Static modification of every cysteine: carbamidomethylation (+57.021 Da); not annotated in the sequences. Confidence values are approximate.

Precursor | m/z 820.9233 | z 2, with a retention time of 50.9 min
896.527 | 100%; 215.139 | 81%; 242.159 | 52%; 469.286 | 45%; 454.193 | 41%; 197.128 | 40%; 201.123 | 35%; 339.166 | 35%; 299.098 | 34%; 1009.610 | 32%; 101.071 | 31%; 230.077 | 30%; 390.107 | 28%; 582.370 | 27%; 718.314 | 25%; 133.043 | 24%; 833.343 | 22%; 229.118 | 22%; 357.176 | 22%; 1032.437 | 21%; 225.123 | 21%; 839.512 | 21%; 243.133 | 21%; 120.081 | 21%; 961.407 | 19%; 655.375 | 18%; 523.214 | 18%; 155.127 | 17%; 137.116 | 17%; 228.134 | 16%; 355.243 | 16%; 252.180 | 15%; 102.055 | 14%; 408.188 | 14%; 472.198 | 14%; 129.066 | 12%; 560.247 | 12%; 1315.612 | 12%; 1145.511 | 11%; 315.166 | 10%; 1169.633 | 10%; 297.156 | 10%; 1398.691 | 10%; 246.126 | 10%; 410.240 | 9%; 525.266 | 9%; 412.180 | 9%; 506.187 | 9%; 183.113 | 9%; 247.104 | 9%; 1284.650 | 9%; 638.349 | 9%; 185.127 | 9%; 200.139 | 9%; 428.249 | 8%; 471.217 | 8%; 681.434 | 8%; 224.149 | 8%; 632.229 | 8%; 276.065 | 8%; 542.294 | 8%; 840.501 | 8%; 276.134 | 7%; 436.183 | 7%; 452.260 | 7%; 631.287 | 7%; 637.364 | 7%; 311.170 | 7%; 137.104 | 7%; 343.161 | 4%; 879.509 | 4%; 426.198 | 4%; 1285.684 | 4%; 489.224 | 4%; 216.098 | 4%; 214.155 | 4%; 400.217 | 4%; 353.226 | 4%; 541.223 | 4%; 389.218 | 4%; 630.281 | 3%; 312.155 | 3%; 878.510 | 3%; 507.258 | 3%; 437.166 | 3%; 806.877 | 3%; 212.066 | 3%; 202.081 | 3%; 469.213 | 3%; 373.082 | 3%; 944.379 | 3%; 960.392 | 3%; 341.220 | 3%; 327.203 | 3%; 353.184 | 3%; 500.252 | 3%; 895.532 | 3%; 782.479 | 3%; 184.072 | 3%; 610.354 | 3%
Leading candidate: EINDCIGGTVLNISK[Label:13C(6)15N(2)]
How sure: high, 99%
Other contenders: none
PTMs: a heavy SILAC label on K15
Molecular formula: C62[13C]6H117N17[15N]2O25S
Calculated mass: 1639.8331 Da
Precursor mass error: -0.6 ppm
Bonds covered: 13 of 14
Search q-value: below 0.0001
Protein match: Ribosomal L1 domain-containing protein 1 (RSL1D1, O76021)
Position in protein: 193-207
Protein's organism: Homo sapiens
Observed mass: 1639.832 Da
Order not shown by the fragments: E1-I2
Peak labels: a1 = 102.055; immonium C(cam) = 133.043; y1-H2O = 137.116; y1 = 155.127; internal TV-H2O = 183.113; internal IN-CO = 200.139; internal TV = 201.123; internal ND-CO = 202.081; a2 = 215.139; internal GGT = 216.098; y2-H2O = 224.149; b2-H2O = 225.123; internal IN = 228.134; internal ND = 230.077; y2 = 242.159; b2 = 243.133; internal DC = 276.065; internal NIS-H2O = 297.156; internal NIS = 315.166; internal VLN = 327.203; b3-H2O = 339.166; internal LNI = 341.220; internal IND = 343.161; y3 = 355.243; b3 = 357.176; internal NDC = 390.107; internal TVLN = 428.249; y4-NH3 = 452.260; b4-H2O = 454.193; y4 = 469.286; b4 = 472.198; y5 = 582.370; b5 = 632.229; y6 = 681.434; y7 = 782.479; y8 = 839.512; y9-H2O = 878.510; y9-NH3 = 879.509; y9 = 896.527; b9 = 960.392; y10 = 1009.610; y11 = 1169.633; y12 = 1284.650; y13 = 1398.691

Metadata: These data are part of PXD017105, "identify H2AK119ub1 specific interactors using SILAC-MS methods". Biological source: Homo sapiens. SILAC-labelled 293T nuclear extract; pull-down with biotinylated H2A or H2AK119ub1 mononucleosomes on streptavidin beads; light and heavy eluates combined, in-gel digested; nano-LC-MS/MS on Easy nLC 1000 with Q Exactive. The sample: strain: HEK293T; material: nuclear extract pull-down; extract: mononucleosome pull-down, in-gel digest; bait: H2AK119ub1 mononucleosome and unmodified H2A mononucleosome mixed. Enzyme: trypsin. These are HCD spectra acquired on Q Exactive.